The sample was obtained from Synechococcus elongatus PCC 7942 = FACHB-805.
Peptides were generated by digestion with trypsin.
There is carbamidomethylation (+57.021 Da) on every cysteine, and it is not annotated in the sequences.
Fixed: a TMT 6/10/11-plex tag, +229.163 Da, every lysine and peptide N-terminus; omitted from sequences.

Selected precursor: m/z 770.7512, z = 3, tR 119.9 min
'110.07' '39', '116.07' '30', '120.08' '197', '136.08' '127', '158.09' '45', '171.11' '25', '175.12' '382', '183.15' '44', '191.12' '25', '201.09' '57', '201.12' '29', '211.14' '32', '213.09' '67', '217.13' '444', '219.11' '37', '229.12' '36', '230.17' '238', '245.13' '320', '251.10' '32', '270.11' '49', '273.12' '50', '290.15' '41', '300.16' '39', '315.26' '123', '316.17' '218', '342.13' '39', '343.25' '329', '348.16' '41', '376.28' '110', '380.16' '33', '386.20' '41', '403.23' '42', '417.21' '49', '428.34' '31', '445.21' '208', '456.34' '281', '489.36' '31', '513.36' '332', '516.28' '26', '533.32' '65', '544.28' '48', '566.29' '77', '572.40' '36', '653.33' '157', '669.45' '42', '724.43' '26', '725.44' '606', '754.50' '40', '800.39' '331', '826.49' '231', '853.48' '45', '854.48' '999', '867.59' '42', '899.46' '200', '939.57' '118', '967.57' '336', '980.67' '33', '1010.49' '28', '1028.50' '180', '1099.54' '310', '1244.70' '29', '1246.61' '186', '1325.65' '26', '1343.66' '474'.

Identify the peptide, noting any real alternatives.
1) ILGPDEIPFAEVFSYLDR [secure]

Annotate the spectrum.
[(854.48, "b6+"), (725.44, "b5+"), (1343.66, "y11+"), (217.13, "PF-CO internal"), (175.12, "y1+"), (967.57, "b7+"), (513.36, "b3+"), (800.39, "y6+"), (343.25, "b1+"), (245.13, "PF internal"), (1099.54, "y9+"), (456.34, "b2+"), (230.17, "whole tag"), (826.49, "a6+"), (316.17, "PFA internal"), (445.21, "PFAE internal"), (899.46, "y7+"), (120.08, "imm. F"), (1246.61, "y10+"), (1028.50, "y8+"), (653.33, "y5+"), (136.08, "imm. Y"), (315.26, "a1+"), (939.57, "a7+"), (566.29, "y4+"), (213.09, "PD internal"), (201.09, "AE internal"), (273.12, "y2-NH3+"), (270.11, "GPD internal"), (544.28, "PFAEV internal"), (158.09, "y1-NH3+"), (183.15, "IP-CO internal"), (403.23, "y3+"), (290.15, "y2+"), (386.20, "y3-NH3+"), (348.16, "FAE internal"), (300.16, "AEV internal"), (342.13, "PDE internal"), (219.11, "FA internal"), (229.12, "EV internal"), (211.14, "IP internal"), (251.10, "SY internal"), (428.34, "a2+"), (201.12, "EV-CO internal"), (1010.49, "y8-H2O+"), (1325.65, "y11-H2O+"), (191.12, "FA-CO internal"), (171.11, "LG internal")]

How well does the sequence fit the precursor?
Since the calculated m/z is 770.7455, the error works out to +7.4 ppm.